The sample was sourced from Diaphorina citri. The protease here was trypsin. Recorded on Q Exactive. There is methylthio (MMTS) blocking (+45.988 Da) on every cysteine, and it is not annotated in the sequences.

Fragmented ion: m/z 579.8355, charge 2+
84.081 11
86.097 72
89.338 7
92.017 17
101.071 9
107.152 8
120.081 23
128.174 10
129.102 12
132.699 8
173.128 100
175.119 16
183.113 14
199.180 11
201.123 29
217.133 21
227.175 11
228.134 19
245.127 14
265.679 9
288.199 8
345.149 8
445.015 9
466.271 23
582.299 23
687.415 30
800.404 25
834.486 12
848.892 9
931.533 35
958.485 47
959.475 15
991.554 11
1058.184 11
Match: LNPFAQVTIR
Est. probability: 99%
PTMs: none | Monoisotopic mass: 1157.6557 Da | Precursor mass error: +0.7 ppm | Backbone bonds with an ion: 5 of 9
Fragment assignments:
immonium L/I	86.10
y8	931.53
y6	687.42
immonium F	120.08
y8²⁺	466.27
b2	228.13
y1	175.12
y7	834.49
immonium Q	101.07
y2	288.20